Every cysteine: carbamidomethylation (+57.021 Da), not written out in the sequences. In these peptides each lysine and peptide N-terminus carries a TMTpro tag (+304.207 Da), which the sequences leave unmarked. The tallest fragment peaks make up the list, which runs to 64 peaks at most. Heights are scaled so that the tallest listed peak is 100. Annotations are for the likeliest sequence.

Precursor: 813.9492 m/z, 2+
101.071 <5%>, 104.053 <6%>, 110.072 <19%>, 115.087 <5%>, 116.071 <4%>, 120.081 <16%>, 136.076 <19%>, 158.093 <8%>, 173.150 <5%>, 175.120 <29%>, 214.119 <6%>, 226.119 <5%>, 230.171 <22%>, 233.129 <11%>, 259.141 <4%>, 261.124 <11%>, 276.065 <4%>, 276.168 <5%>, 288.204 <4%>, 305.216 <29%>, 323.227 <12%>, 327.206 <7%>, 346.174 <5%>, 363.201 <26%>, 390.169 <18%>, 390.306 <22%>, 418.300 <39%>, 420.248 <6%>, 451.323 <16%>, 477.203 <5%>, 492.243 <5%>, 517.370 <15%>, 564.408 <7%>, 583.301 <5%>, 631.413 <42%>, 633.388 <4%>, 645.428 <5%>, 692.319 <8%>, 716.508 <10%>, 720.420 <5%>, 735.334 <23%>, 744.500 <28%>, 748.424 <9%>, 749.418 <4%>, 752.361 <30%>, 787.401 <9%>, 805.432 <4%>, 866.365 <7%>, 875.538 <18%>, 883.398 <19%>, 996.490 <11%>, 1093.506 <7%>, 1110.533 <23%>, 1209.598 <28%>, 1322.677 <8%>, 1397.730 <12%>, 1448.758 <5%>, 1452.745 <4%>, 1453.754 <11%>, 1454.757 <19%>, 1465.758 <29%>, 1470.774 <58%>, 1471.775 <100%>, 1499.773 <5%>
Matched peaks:
b3	631.413
b1	418.300
y6	752.361
y1	175.120
cleaved tag	305.216
b4	744.500
y10	1209.598
y3	363.201
y6-NH3	735.334
y9	1110.533
a1	390.306
imm Y	136.076
y7	883.398
b5	875.538
internal PYE	390.169
b2	517.370
y8	996.490
internal PY	261.124
internal PY-CO	233.129
a4	716.508
y1-NH3	158.093
internal VNI	327.206
y9-NH3	1093.506
imm M	104.053
internal VN	214.119
y4	492.243
internal PYES	477.203
y2	276.168
y3-NH3	346.174
y2-NH3	259.141
precursor-NH3²⁺	805.432
Rank 1: LVNIMPYESTR
Probability: 0.99
Runners-up: none
Calculated monoisotopic mass: 1625.8772 Da | Matched intensity: 54% | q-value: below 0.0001 | From protein: Receptor-type tyrosine-protein phosphatase delta (Ptprd, Q64487) | Organism: Mus musculus | Measured neutral mass: 1625.884 Da | Order taken from the database: P6-Y7

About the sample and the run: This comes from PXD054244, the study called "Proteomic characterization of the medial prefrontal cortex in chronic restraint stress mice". The sample was taken from Mus musculus. Sample conditions: material: medial prefrontal cortex. Proteins were proteolysed with trypsin. Spectra from Orbitrap Fusion Lumos.